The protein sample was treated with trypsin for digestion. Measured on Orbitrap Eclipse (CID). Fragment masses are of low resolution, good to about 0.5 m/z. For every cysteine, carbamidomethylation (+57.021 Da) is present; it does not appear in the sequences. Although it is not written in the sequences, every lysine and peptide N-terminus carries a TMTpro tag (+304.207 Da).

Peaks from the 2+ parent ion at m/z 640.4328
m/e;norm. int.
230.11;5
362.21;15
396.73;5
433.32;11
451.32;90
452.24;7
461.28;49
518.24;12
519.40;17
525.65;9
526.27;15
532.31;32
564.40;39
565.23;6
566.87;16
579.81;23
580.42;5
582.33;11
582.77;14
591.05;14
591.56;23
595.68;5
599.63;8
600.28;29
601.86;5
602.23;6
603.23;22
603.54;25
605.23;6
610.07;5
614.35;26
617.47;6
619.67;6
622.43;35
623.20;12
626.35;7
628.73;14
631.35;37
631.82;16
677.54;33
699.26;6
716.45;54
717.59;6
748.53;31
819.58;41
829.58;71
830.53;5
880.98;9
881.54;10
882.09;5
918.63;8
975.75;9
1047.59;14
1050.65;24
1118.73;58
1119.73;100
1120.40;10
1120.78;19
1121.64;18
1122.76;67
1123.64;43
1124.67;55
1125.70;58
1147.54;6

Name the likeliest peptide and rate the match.
GVAALIK
Estimated probability: 95%

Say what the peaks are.
mz,ion
451.32,y1
564.40,y2
677.54,y3
748.53,y4
819.58,y5
918.63,y6
362.21,b1
461.28,b2
532.31,b3
603.23,b4
716.45,b5
829.58,b6
433.32,a2 or y1-H2O
631.35,p-H2O(2+)
452.24,y1+i
565.23,y2+i
717.59,b5+i
830.53,b6+i

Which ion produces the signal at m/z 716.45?
That peak, m/z 716.45, is b5: the first 5 residues (GVAAL), charge 1+.

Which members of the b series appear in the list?
b1, b2, b3, b4, b5 and b6.

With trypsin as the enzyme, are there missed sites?
No missed sites.

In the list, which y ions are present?
y1, y2, y3, y4, y5 and y6.